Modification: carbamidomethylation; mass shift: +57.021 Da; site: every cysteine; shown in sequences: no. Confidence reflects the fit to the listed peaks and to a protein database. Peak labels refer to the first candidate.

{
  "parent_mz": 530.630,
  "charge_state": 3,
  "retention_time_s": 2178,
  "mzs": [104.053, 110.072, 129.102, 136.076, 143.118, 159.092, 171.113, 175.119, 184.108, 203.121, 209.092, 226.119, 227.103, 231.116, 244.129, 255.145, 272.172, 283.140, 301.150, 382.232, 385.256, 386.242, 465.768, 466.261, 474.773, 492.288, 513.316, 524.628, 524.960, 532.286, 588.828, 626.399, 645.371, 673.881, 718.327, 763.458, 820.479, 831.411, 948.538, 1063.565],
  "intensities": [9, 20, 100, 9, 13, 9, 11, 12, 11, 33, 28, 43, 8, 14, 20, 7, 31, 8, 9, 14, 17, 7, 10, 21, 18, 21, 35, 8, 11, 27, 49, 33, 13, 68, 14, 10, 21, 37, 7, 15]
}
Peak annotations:
mz,ion
175.119,y1
272.172,y2
385.256,y3
513.316,y4
626.399,y5
763.458,y6
382.232,y6 2+
820.479,y7
948.538,y8
474.773,y8 2+
1063.565,y9
532.286,y9 2+
588.828,y10 2+
645.371,y11 2+
673.881,y12 2+
492.288,y13 3+
244.129,b2
301.150,b3
255.145,y2-NH3
466.261,y8-NH3 2+
226.119,b2-H2O
227.103,b2-NH3
283.140,b3-H2O
524.628,precursor-H2O 3+
524.960,precursor-NH3 3+
143.118,internal-GI-CO
171.113,internal-GI
110.072,imm H
Assignment: DKGIIDQGHIQLPR
Est. probability: 0.99
Could also be: none
PTMs: none; Monoisotopic mass: 1588.8685 Da; Intensity explained: 67%; Source protein: Trinucleotide repeat-containing gene 6C protein (TNRC6C, Q9HCJ0); Protein positions: 633-646

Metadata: Taxonomy: Homo sapiens. Sample details: strain: HEK293T; medium: DMEM with 10% fetal calf serum and 2 mM glutamine; method: Q Exactive, HCD, label-free. The protein sample was treated with trypsin for digestion. The experiment used HCD for fragmentation.